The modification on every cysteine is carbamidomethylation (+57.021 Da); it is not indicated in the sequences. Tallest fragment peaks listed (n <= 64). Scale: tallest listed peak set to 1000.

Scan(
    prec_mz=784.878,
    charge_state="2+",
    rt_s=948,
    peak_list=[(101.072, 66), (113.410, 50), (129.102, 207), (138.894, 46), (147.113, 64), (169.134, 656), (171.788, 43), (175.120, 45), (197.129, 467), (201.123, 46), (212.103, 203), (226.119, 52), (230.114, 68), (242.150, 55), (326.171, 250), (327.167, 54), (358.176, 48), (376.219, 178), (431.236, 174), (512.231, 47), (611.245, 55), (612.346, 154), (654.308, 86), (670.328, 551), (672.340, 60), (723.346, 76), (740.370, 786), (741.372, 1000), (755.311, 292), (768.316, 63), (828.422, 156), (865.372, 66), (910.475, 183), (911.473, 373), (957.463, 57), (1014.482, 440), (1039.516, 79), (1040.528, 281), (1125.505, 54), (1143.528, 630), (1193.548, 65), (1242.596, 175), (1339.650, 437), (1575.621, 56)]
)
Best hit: (carb)-SVPVEGESEHVSAAK
Conf.: 0.75
Other contenders: none of these (0.25)
Precursor neutral mass: 1567.741 Da
Assigned peaks: 129.102 [y1-H2O], 147.113 [y1], 201.123 [y2-NH3], 212.103 [b2-H2O], 230.114 [b2], 326.171 [internal-PVE], 327.167 [b3], 376.219 [y4], 612.346 [y6], 670.328 [y13^2+], 828.422 [y8], 957.463 [y9], 1014.482 [y10], 1143.528 [y11], 1193.548 [b11], 1242.596 [y12], 1339.650 [y13]

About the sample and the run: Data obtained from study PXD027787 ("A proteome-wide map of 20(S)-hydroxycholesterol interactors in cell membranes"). The sample comes from Mus musculus. A biotinylated, photoreactive chemoproteomics probe mimicking the osteogenic oxysterol 20(S)-hydroxycholesterol was used to map its protein interactors in membranes of living mouse fibroblasts. Probe pulldowns with competition by 20(S)-hydroxycholesterol and related sterols were quantified by TMT multiplexing or label-free analysis. The sample: strain: NIH3T3; material: cell lysate; extract: biotinylated 20(S)-hydroxycholesterol probe pulldown. Proteins were digested with trypsin. Ions fragmented via HCD.